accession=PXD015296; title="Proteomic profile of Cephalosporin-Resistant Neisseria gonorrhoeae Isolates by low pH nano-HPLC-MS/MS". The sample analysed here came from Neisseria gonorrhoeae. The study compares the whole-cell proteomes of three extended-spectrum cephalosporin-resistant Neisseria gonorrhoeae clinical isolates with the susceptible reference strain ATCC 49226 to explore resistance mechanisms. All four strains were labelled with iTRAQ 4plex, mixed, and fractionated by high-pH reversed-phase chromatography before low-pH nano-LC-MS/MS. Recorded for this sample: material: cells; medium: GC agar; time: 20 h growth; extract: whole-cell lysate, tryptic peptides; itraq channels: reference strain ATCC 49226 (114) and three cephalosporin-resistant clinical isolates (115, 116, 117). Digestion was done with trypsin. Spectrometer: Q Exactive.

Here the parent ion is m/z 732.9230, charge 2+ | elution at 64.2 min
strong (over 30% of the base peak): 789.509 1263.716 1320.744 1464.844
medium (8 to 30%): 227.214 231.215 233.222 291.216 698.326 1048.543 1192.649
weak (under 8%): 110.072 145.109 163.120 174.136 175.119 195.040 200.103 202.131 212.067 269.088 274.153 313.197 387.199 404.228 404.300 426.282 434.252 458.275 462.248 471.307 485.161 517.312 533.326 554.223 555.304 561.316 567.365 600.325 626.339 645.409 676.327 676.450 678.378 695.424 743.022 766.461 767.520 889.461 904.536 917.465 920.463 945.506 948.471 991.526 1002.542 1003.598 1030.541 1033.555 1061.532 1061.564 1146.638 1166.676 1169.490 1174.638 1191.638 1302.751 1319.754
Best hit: [iTRAQ4plex]-GPYVDLHLLK[iTRAQ4plex] + a sodium ion in place of a proton (+21.982 Da) (site open)
Probability correct: 0.90
Protein: Small ribosomal subunit protein uS19 (rpsS, Q5F5T1)
Precursor neutral mass: 1463.831 Da
Matched peaks: 291.22 is y1; 404.30 is y2; 904.54 is y6; 1003.60 is y7; 1166.68 is y8; 1263.72 is y9; 202.13 is b1; 462.25 is b3; 561.32 is b4; 698.33 is b5; 948.47 is b7; 1061.56 is b8; 1174.64 is b9; 174.14 is a1; 434.25 is a3; 533.33 is a4; 1033.56 is a8; 1146.64 is a9; 1464.84 is prec; 110.07 is imm(H); 145.11 is tag ion